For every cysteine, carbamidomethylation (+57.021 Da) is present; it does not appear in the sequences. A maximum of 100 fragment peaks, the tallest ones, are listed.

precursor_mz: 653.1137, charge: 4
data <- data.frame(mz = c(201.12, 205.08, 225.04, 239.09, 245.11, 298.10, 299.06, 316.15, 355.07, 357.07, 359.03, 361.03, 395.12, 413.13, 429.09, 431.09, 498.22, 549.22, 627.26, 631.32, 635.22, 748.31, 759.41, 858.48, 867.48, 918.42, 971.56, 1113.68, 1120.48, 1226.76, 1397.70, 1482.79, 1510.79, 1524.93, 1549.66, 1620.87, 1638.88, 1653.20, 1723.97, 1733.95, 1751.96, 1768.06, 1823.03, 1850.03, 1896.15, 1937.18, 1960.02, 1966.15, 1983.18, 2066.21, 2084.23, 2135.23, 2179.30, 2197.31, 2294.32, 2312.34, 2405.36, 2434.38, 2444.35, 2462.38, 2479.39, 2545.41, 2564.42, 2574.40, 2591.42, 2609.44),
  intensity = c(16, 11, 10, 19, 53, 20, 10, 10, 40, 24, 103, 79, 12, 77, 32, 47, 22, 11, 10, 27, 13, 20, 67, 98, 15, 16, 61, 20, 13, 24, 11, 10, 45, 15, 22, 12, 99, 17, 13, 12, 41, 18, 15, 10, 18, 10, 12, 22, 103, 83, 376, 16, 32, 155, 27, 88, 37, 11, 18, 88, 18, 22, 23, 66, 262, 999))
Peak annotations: y2+ 205.08, b3+ 298.10, b4-H2O+ 395.12, b4+ 413.13, b6+ 627.26, y6+ 631.32, y7+ 759.41, y8+ 858.48, b16-H2O++ 867.48, y9+ 971.56, b13+ 1397.70, a14+ 1482.79, b14+ 1510.79, y14+ 1524.93, b15-H2O+ 1620.87, b15+ 1638.88, a16+ 1723.97, b16-H2O+ 1733.95, b16+ 1751.96, y16+ 1768.06, y17+ 1896.15, y18-NH3+ 1966.15, y18+ 1983.18, y19-H2O+ 2066.21, y19+ 2084.23, b19+ 2135.23, y20-H2O+ 2179.30, y20+ 2197.31, y21-H2O+ 2294.32, y21+ 2312.34, b22+ 2405.36, a23+ 2434.38, b23+ 2462.38, parent+ 2609.44
Candidate sequences: {"[Gln->pyro-Glu]-QGEDITSKKDRGVLKIVKRVGNGE": "99%"}
PTMs: cyclisation to pyroglutamate on the N-terminus
Molecular formula: C111H193N35O37
Calculated mass: 2608.4297 Da
Precursor error: -1.5 ppm
Share of listed intensity explained: 72%
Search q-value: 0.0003
From protein: Peptidyl-prolyl cis-trans isomerase FKBP5 (FKBP5, Q13451)
Species: Homo sapiens
Neutral mass: 2608.426 Da
Order taken from the database: Q1-E3, K9-D10, R11-V13, V20-N22

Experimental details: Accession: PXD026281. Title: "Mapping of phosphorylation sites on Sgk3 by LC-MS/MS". The sample is from Homo sapiens. Sample details: strain: HEK 293T cells (expression host); material: purified recombinant Sgk3 protein; extract: GluC digest. Protein digestion was performed with Glu-C. The data come from Q Exactive. Fragment m/z values are singly charged equivalents where a charge could be assigned, and as recorded otherwise.